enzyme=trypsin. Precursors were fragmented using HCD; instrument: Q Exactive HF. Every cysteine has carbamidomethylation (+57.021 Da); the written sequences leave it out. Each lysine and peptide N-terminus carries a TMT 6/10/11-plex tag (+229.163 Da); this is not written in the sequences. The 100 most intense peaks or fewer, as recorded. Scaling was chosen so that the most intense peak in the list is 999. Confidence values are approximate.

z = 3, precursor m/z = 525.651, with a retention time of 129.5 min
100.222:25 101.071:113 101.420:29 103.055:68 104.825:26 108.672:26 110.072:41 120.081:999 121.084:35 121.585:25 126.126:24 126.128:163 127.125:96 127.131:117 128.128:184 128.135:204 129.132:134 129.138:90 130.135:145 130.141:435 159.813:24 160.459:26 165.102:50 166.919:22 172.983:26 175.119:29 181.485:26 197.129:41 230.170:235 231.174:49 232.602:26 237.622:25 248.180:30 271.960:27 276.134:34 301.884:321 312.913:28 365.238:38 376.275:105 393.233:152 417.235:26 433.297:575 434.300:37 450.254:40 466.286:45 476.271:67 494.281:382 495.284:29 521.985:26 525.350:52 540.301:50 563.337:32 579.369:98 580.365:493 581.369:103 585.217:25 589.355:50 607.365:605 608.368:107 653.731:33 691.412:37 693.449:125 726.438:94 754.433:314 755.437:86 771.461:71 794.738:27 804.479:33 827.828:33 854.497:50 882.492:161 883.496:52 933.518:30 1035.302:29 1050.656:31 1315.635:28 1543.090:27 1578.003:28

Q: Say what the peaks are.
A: 376.275 = y1, 433.297 = y2, 580.365 = y3, 693.449 = y4, 393.233 = b1, 494.281 = b2, 607.365 = b3, 754.433 = b4, 882.492 = b5, 563.337 = y3-NH3, 804.479 = y5-NH3, 476.271 = b2-H2O, 589.355 = b3-H2O, 365.238 = a1, 466.286 = a2, 579.369 = a3, 726.438 = a4, 854.497 = a5, 276.134 = internal FQ, 101.071 = immonium Q, 120.081 = immonium F, 230.170 = intact tag, 126.126 = reporter ion, 126.128 = reporter ion, 127.125 = reporter ion, 127.131 = reporter ion, 128.128 = reporter ion, 128.135 = reporter ion, 129.132 = reporter ion, 129.138 = reporter ion, 130.135 = reporter ion, 130.141 = reporter ion, 121.084 = immonium F isotope, 231.174 = intact tag isotope, 434.300 = y2 isotope, 495.284 = b2 isotope, 581.369 = y3 isotope, 608.368 = b3 isotope, 755.437 = b4 isotope, 883.496 = b5 isotope

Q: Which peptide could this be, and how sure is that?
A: YTLFQIFGK, probability 99%